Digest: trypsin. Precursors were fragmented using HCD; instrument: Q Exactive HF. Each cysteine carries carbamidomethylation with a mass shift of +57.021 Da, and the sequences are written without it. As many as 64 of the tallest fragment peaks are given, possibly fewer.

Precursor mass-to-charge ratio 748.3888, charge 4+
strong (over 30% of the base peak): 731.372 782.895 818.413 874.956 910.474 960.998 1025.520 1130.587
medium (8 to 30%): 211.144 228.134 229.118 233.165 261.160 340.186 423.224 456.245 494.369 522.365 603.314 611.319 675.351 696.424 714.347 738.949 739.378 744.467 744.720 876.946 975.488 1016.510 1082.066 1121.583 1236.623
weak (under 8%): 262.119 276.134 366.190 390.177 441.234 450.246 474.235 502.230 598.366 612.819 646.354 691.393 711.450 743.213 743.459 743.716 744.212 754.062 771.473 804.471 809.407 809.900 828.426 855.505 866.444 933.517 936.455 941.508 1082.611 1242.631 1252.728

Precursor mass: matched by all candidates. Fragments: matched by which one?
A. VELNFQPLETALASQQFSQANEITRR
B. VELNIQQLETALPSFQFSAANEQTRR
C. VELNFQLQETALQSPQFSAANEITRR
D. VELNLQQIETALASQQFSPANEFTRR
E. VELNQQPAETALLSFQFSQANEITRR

A, VELNFQPLETALASQQFSQANEITRR. Compare the matched b and y ions: 19 for A, 2 for B, 6 for C, 3 for D and 5 for E.

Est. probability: 99%
Marked peaks: 211.144 (internal-PL); 228.134 (internal-LN); 229.118 (b2); 262.119 (internal-NF); 276.134 (internal-FQ); 340.186 (internal-PLE); 390.177 (internal-NFQ); 441.234 (internal-PLET); 456.245 (b4); 603.314 (b5); 611.319 (y10 2+); 675.351 (y11 2+); 714.347 (b6-NH3); 731.372 (b6); 739.378 (y12 2+); 754.062 (y20 3+); 782.895 (y13 2+); 809.407 (y14-H2O 2+); 809.900 (y14-NH3 2+); 818.413 (y14 2+); 828.426 (b7); 866.444 (y15-NH3 2+); 874.956 (y15 2+); 910.474 (y16 2+); 941.508 (b8); 960.998 (y17 2+); 1016.510 (y18-H2O 2+); 1025.520 (y18 2+); 1082.066 (y19 2+); 1121.583 (y20-H2O 2+); 1130.587 (y20 2+); 1242.631 (b11)